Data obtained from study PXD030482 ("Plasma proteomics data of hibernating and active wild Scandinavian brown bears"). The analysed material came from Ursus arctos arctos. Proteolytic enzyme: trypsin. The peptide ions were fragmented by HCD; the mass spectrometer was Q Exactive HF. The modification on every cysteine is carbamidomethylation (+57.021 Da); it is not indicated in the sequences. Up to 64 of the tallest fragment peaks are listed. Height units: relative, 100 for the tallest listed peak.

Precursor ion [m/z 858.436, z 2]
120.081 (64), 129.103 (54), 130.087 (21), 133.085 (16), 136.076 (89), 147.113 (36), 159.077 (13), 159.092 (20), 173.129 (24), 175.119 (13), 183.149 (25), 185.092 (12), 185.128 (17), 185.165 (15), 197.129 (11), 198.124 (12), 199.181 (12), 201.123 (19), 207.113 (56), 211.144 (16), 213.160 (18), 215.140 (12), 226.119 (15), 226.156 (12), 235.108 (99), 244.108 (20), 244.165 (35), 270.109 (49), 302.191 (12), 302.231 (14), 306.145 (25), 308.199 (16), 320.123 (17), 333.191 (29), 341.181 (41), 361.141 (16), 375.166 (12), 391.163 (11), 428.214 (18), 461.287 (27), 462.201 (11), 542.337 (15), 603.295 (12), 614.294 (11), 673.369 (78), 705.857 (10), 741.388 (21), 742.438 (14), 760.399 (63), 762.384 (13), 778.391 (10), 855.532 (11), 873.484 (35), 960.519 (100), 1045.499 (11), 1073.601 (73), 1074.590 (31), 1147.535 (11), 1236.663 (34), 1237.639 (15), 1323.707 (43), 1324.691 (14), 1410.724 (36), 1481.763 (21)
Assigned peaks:
m/z 129.103: y1-H2O
m/z 130.087: y1-NH3
m/z 136.076: Y immonium
m/z 147.113: y1
m/z 159.077: int(AS)
m/z 159.092: W immonium
m/z 173.129: int(LS-CO)
m/z 185.092: int(SP)
m/z 201.123: int(LS)
m/z 207.113: a2
m/z 235.108: b2
m/z 306.145: b3
m/z 333.191: y2
m/z 341.181: int(PDK)
m/z 375.166: b4-H2O
m/z 428.214: int(SPDK)
m/z 461.287: y3
m/z 462.201: b5-H2O
m/z 673.369: y5
m/z 741.388: y13²⁺
m/z 760.399: y6
m/z 873.484: y7
m/z 960.519: y8
m/z 1073.601: y9
m/z 1236.663: y10
m/z 1323.707: y11
m/z 1410.724: y12
m/z 1481.763: y13
Likeliest peptide: YAASSYLSLSPDKWK (prob. 99%)
PTMs: none
Calculated mass: 1714.8566 Da
Matched intensity: 64%
Bonds covered: 12 of 14
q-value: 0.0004